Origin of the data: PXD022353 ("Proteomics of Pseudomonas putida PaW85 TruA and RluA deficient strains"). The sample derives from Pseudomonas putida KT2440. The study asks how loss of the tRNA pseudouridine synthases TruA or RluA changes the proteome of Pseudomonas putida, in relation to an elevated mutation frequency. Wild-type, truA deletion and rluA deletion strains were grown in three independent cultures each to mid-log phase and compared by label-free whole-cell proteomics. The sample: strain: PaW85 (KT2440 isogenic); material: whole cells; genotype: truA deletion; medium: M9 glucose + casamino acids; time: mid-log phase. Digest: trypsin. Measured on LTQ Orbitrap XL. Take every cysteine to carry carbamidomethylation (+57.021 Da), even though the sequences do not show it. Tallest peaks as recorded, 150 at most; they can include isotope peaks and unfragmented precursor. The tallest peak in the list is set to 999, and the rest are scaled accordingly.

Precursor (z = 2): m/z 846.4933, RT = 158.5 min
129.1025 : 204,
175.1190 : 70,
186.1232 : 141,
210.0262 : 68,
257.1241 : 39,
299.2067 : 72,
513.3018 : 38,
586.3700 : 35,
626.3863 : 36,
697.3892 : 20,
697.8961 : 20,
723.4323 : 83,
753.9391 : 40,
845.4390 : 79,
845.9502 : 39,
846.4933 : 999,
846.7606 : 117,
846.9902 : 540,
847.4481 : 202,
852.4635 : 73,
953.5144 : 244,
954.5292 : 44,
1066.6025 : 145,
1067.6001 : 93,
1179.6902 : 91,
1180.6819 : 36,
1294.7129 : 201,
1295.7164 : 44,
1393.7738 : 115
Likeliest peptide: GKIVDLLTEHAAAVVR - confident
PTMs: none; Chemical formula: C75H130N22O22; Precursor error: -0.6 ppm; Cleavages seen: 10 of 15; Neutral mass: 1690.972 Da; Order taken from the database: G1-K2, A11-V15
Peak assignments: parent++ at 846.4933, parent++ 13C at 846.9902, y9+ at 953.5144, y12+ at 1294.7129, y10+ at 1066.6025, b2+ at 186.1232, y13+ at 1393.7738, y10+ 13C at 1067.6001, y11+ at 1179.6902, y7+ at 723.4323, y8+ at 852.4635, b3+ at 299.2067, y1+ at 175.1190, y12+ 13C at 1295.7164, y14++ at 753.9391, b5+ at 513.3018, b6+ at 626.3863, y6+ at 586.3700, y13++ 13C at 697.8961, y13++ at 697.3892